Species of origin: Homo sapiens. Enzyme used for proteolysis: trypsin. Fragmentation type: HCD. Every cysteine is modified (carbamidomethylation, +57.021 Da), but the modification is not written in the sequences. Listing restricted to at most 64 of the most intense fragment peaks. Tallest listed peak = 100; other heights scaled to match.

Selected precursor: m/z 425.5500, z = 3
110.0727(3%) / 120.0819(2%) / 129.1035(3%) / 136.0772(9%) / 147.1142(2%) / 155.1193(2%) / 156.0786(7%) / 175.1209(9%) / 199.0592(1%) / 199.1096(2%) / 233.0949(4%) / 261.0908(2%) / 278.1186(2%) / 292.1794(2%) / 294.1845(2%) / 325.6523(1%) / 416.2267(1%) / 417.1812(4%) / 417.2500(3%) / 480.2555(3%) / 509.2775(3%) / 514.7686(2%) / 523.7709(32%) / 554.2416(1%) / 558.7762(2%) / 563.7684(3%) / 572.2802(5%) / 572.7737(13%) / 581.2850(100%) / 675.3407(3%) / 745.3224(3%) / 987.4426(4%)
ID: IN[Deamidated]SQREEIER, 0.99
Modified residues: deamidation on N2
Precursor mass error: +1.5 ppm
Intensity explained: 73%
Bonds covered: 7 of 9
Protein: Serine/threonine-protein kinase tousled-like 2 (TLK2, Q86UE8)
Organism: Homo sapiens
Order not shown by the fragments: I8-E9
Peak annotations:
581.2850	y9(2+)
523.7709	y8(2+)
572.7737	y9-NH3(2+)
175.1209	y1
572.2802	y9-H2O(2+)
480.2555	y7(2+)
675.3407	y5
417.2500	y3
514.7686	y8-H2O(2+)
416.2267	y6(2+)